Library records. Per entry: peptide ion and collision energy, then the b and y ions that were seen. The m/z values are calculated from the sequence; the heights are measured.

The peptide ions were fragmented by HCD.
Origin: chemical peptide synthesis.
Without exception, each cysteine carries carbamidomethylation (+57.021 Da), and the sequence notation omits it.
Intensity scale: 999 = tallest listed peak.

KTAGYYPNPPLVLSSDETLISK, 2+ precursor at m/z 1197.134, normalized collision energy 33
147.113 111 y1
230.150 25 b2
234.145 498 y2
301.187 46 b3
347.229 252 y3
358.208 35 b4
460.313 144 y4
521.272 377 b5
561.361 114 y5
601.814 71 b11^2+
651.348 86 b12^2+
684.335 999 b6
690.403 126 y6
707.890 28 b13^2+
749.922 236 y14^2+
751.406 31 b14^2+
781.388 119 b7
805.430 48 y7
852.436 49 b16^2+
855.470 34 y16^2+
892.462 79 y8
895.431 669 b8
916.957 19 b17^2+
937.001 42 y17^2+
967.481 25 b18^2+
979.494 177 y9
992.484 89 b9
1089.536 27 b10
1092.578 173 y10
1191.647 74 y11
1202.620 66 b11
1301.689 142 b12
1304.731 22 y12
1401.784 56 y13
1414.773 50 b13
1498.836 206 y14

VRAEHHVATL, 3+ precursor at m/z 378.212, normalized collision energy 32
132.102 184 y1
233.150 59 y2
256.177 11 b2
297.161 27 b5^2+
365.691 743 b6^2+
415.225 194 b7^2+
450.744 100 b8^2+
456.257 111 b4
501.267 5 b9^2+
593.315 999 b5
730.374 150 b6
900.480 4 b8

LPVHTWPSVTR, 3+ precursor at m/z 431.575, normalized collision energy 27
175.119 48 y1
188.121 3 y3^2+
211.144 33 b2
274.663 7 b5^2+
276.167 67 y2
280.164 513 y5^2+
310.213 4 b3
367.703 54 b6^2+
373.203 13 y6^2+
375.235 130 y3
416.229 4 b7^2+
447.271 34 b4
462.267 367 y4
492.257 304 y8^2+
541.791 51 y9^2+
548.319 81 b5
559.320 999 y5
590.317 432 y10^2+
734.398 48 b6
745.399 128 y6
846.447 154 y7
918.483 3 b8
983.506 38 y8

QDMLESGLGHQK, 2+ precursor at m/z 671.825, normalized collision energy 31
147.113 95 y1
244.093 538 b2
275.171 159 y2
363.698 15 y7^2+
375.133 444 b3
412.230 171 y3
428.220 28 y8^2+
469.252 347 y4
484.762 62 y9^2+
488.217 70 b4
534.743 16 b10^2+
550.282 87 y10^2+
582.336 109 y5
598.772 54 b11^2+
607.795 36 y11^2+
617.260 14 b5
639.357 383 y6
726.389 999 y7
855.432 883 y8
968.516 478 y9
1068.478 44 b10
1099.556 325 y10
1196.536 12 b11
1214.583 111 y11

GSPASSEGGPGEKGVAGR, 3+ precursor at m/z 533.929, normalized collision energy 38
145.061 110 b2
175.119 475 y1
232.140 92 y2
242.114 174 b3
303.178 138 y3
313.151 78 b4
435.743 464 y9^2+
459.267 381 y5
464.254 277 y10^2+
492.765 511 y11^2+
557.286 251 y12^2+
587.362 231 y6
600.802 396 y13^2+
644.318 999 y14^2+
679.837 666 y15^2+
728.363 58 y16^2+
773.426 90 y8
870.479 235 y9
927.501 76 y10
984.522 289 y11
1113.565 81 y12

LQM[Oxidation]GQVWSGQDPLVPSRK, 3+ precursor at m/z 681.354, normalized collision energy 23
147.113 101 y1
242.150 583 b2
389.185 118 b3
398.756 572 y7^2+
456.269 141 y8^2+
487.299 589 y4
548.809 94 y10^2+
586.367 64 y5
592.325 106 y11^2+
673.334 355 b6
685.365 227 y12^2+
734.899 96 y13^2+
796.504 278 y7
827.439 518 y15^2+
859.413 159 b7
900.957 999 y16^2+
1246.552 87 b11

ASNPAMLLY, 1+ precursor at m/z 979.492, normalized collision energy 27
273.119 122 b3
295.165 115 y2
370.172 260 b4
441.209 425 b5
572.250 668 b6
685.334 999 b7
707.380 506 y6
798.418 685 b8

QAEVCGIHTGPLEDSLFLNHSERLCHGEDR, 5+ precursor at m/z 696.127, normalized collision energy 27
175.119 527 y1
200.103 298 b2
290.146 351 y2
296.133 79 y7^3+
329.146 217 b3
428.214 122 b4
465.878 146 y11^3+
476.210 70 y4
503.892 77 y12^3+
521.746 93 y8^2+
541.587 209 y13^3+
586.267 141 y9^2+
590.609 389 y14^3+
628.304 175 y15^3+
629.783 352 y10^2+
632.311 175 b12^2+
657.315 314 y16^3+
695.657 384 y17^3+
698.313 527 y11^2+
738.671 171 y18^3+
740.357 170 b20^3+
754.346 170 b14^2+
755.334 999 y12^2+
808.717 180 y20^3+
811.876 775 y13^2+
812.381 772 b22^3+
827.724 121 y21^3+
861.407 335 y22^3+
885.410 769 y14^2+
985.469 175 y16^2+
1042.982 159 y17^2+
1107.503 146 y18^2+